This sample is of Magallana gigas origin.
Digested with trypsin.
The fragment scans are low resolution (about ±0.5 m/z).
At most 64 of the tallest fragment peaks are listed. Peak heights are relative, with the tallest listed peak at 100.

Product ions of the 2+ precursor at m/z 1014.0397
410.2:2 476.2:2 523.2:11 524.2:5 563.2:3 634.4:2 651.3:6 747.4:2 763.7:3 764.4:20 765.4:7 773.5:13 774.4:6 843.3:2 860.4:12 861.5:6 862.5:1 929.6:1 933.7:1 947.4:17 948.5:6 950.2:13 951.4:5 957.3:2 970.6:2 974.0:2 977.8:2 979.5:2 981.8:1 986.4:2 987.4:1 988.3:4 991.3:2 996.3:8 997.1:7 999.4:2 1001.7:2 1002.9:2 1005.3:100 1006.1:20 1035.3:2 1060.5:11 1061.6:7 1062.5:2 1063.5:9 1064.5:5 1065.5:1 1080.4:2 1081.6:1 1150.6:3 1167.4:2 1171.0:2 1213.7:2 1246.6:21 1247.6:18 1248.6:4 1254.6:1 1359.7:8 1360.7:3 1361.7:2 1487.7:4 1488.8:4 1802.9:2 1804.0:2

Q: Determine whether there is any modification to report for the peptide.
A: No, none to report.

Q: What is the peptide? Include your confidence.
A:
- QPSNLQIWLSSPISGPFR [99%]

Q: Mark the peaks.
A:
| m/z | ion |
|---|---|
| 410.2 | b4-NH3 |
| 476.2 | y4 |
| 523.2 | b5-NH3 |
| 524.2 | b5-NH3 isotope |
| 563.2 | y5 |
| 651.3 | b6-NH3 |
| 764.4 | b7-NH3 |
| 765.4 | b7-NH3 isotope |
| 773.5 | y7 |
| 774.4 | y7 isotope |
| 860.4 | y8 |
| 861.5 | y8 isotope |
| 947.4 | y9 |
| 948.5 | y9 isotope |
| 950.2 | y17²⁺ |
| 1005.3 | p-H2O²⁺ |
| 1060.5 | y10 |
| 1061.6 | y10 isotope |
| 1063.5 | b9-NH3 |
| 1064.5 | b9-NH3 isotope |
| 1150.6 | b10-NH3 |
| 1246.6 | y11 |
| 1247.6 | y11 isotope |
| 1254.6 | b11 |
| 1359.7 | y12 |
| 1360.7 | y12 isotope |
| 1487.7 | y13 |
| 1488.8 | y13 isotope |

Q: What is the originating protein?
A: ferroxidase (A0A8W8I1J6), residues 113 to 130.

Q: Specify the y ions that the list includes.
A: y4, y5, y7, y8, y9, y10, y11, y12, y13 and y17.